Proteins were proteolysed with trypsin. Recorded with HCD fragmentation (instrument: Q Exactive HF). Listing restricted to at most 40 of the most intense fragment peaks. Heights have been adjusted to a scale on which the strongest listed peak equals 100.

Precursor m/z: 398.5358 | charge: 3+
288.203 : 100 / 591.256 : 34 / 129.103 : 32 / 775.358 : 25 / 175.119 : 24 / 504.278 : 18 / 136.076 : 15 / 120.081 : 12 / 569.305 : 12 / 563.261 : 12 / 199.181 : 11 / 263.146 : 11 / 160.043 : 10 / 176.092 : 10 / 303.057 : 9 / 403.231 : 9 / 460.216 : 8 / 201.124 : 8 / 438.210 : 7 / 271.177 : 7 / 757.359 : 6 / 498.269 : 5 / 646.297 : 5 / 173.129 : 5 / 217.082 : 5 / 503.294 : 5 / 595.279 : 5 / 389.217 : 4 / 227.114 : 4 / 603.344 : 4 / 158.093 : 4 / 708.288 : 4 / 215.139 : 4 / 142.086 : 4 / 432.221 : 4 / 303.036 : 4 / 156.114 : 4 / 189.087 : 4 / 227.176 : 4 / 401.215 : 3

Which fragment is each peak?
158.093: y1-NH3
173.129: internal-VT-CO
175.119: y1
189.087: internal-SE-CO
201.124: internal-VT
217.082: internal-SE
271.177: y2-NH3
288.203: y2
403.231: y3
460.216: internal-SRSE
504.278: y4
563.261: a5
591.256: b5
603.344: y5

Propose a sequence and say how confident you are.
MSRSEVTDLR
Posterior probability: 99%

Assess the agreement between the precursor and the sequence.
The theoretical m/z is 398.5363, which gives an error of -1.2 ppm.

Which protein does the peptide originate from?
Keratin, type I cytoskeletal 19 (KRT19, P08727), residues 291 to 300.

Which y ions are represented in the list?
y1, y2, y3, y4 and y5.

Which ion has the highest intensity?
It is y2 at m/z 288.203: the last 2 residues (LR), charge 1+.